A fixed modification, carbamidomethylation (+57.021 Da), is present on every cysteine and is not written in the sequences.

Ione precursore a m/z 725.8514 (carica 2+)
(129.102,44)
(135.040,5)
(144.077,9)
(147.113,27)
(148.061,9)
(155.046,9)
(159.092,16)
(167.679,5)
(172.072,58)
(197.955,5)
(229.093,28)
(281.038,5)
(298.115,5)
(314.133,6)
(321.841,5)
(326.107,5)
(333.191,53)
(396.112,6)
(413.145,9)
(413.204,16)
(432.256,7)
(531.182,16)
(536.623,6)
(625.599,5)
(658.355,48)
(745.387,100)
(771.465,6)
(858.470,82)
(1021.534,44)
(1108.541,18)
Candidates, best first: {"NGGNSYISPEVWK": "very strong, 99%"}
Mods: none | Formula: C65H95N17O21 | Explained intensity: 85% | Cleavages seen: 9 of 12 | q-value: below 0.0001 | Source protein: Putative isocitrate/isopropylmalate dehydrogenase (icd, A0A060HKT0) | Organism: Nitrososphaera viennensis | Order not fixed by the main ion series: N1-G2, N4-S5, P9-E10
Peak assignments:
745.39  y6
858.47  y7
172.07  b2
333.19  y2
658.36  y5
1021.53  y8
129.10  y1-H2O
229.09  b3
147.11  y1
413.20  internal SPEV
159.09  W immonium
413.15  b5-NH3
144.08  a2
155.05  b2-NH3
432.26  y3
314.13  internal SPE
326.11  b4-NH3

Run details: The sample was prepared from Nitrososphaera viennensis EN76. Experimental condition: strain: EN76; material: cells; treatment: copper limitation (TETA chelator); time: 13 days; extract: TRIzol protein extract. Proteolysis was carried out with trypsin. The mass spectrometer used for acquisition was Q Exactive Plus. The software merged each recognised isotope cluster into one peak at charge 1.